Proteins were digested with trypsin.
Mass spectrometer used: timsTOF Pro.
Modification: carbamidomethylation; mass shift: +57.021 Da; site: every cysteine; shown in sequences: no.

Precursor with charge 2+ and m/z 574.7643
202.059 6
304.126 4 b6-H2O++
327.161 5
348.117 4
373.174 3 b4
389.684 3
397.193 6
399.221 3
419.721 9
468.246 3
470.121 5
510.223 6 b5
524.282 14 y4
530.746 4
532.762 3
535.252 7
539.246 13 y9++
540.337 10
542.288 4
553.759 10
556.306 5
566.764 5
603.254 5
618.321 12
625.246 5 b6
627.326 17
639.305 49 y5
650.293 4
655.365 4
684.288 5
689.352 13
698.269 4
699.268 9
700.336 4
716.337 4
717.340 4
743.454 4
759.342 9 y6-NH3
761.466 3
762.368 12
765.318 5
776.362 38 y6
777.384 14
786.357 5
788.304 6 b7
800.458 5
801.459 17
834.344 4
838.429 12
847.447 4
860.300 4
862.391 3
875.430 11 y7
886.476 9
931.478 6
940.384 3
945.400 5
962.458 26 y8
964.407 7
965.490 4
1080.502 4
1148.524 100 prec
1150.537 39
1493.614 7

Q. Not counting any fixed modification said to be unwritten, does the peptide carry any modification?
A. No reportable modification.

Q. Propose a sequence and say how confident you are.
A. ADSVHDYVSR (99%)

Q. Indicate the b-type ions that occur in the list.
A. b4, b5, b6 and b7.